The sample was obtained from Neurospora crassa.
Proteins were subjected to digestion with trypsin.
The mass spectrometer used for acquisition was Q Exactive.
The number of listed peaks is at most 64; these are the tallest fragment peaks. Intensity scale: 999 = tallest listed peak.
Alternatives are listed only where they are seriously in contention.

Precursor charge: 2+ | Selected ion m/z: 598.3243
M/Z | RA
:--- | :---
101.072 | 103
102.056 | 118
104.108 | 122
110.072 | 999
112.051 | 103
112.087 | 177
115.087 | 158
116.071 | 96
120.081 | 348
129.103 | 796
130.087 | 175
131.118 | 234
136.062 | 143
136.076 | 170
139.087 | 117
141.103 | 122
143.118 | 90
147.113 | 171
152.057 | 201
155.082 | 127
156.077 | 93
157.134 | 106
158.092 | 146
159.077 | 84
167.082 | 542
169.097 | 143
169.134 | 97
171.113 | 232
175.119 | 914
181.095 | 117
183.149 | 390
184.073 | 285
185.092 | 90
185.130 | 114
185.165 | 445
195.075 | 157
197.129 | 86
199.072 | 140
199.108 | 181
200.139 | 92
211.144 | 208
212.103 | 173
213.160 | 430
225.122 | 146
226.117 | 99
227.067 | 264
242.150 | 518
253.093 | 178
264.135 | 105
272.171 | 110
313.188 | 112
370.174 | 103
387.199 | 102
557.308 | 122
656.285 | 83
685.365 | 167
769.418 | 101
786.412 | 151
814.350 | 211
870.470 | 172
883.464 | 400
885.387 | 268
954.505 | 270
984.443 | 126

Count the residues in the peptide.
The peptide is 12 residues long.

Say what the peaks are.
imm. Q = 101.072; imm. R-17 = 112.087; y1-17 = 158.092; y1 = 175.119; b2-17 = 225.122; b2 = 242.150; b3 = 313.188; y3-17 = 370.174; y3 = 387.199; y5 = 557.308; y7 = 685.365; y8 = 786.412; y9 = 883.464; y10 = 954.505

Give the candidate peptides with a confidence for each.
LQAPTGAGLPDR
Match probability: 0.99
Next best: -

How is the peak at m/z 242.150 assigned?
The peak at m/z 242.150 is the ion b2, which here means the first 2 residues (LQ), charge 1+.

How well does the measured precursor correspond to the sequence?
The mass error is -1.4 ppm, as the calculated m/z is 598.3251.

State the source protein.
Aconitate hydratase, mitochondrial (tca-3, Q7S4W0), residues 528 to 539.